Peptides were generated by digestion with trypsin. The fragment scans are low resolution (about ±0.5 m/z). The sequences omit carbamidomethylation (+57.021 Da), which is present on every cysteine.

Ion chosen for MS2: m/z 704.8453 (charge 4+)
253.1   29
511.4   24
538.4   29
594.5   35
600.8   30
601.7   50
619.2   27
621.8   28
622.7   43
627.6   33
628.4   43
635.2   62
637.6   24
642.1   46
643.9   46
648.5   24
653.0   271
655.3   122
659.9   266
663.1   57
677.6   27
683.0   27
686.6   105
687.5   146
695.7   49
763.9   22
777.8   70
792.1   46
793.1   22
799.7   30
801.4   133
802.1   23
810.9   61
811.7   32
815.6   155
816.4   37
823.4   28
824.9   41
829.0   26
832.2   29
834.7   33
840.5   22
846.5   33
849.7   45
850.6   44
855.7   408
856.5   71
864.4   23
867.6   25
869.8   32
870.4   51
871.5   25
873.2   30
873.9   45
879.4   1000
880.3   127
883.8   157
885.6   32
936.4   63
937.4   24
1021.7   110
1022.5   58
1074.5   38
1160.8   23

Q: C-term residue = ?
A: It is tyrosine (Y).

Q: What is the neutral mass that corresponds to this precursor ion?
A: Mass (neutral) 2815.352 Da, computed as (m/z − 1.00728) × 4.

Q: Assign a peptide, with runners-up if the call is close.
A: APFQEFTDFLAKPHIGESKGEAYAY
Confidence: 0.99

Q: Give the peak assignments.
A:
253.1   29 y2
511.4   24 unknown
538.4   29 unknown
594.5   35 unknown
600.8   30 unknown
601.7   50 unknown
619.2   27 unknown
621.8   28 unknown
622.7   43 unknown
627.6   33 unknown
628.4   43 unknown
635.2   62 unknown
637.6   24 unknown
642.1   46 unknown
643.9   46 unknown
648.5   24 unknown
653.0   271 unknown
655.3   122 y6-18
659.9   266 unknown
663.1   57 unknown
677.6   27 unknown
683.0   27 unknown
686.6   105 unknown
687.5   146 unknown
695.7   49 unknown
763.9   22 unknown
777.8   70 unknown
792.1   46 unknown
793.1   22 unknown
799.7   30 unknown
801.4   133 y7
802.1   23 unknown
810.9   61 y15^2
811.7   32 unknown
815.6   155 b14^2
816.4   37 unknown
823.4   28 unknown
824.9   41 unknown
829.0   26 unknown
832.2   29 unknown
834.7   33 unknown
840.5   22 unknown
846.5   33 unknown
849.7   45 unknown
850.6   44 unknown
855.7   408 b23^3
856.5   71 unknown
864.4   23 unknown
867.6   25 y16^2
869.8   32 unknown
870.4   51 y8-18
871.5   25 y8-18 isotope
873.2   30 unknown
873.9   45 unknown
879.4   1000 b24^3
880.3   127 unknown
883.8   157 y23^3
885.6   32 unknown
936.4   63 b8
937.4   24 b8 isotope
1021.7   110 unknown
1022.5   58 unknown
1074.5   38 y10
1160.8   23 unknown

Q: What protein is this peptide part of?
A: Small ribosomal subunit protein uS5 (CHLRE_01g039250v5, A0A2K3E794), residues 262 to 286.

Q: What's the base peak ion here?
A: At m/z 879.4: b24^3, corresponding to the first 24 residues (APFQEFTDFLAKPHIGESKGEAYA), charge 3+.

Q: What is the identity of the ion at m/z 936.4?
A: For m/z 936.4, the assignment is b8: the first 8 residues (APFQEFTD), charge 1+.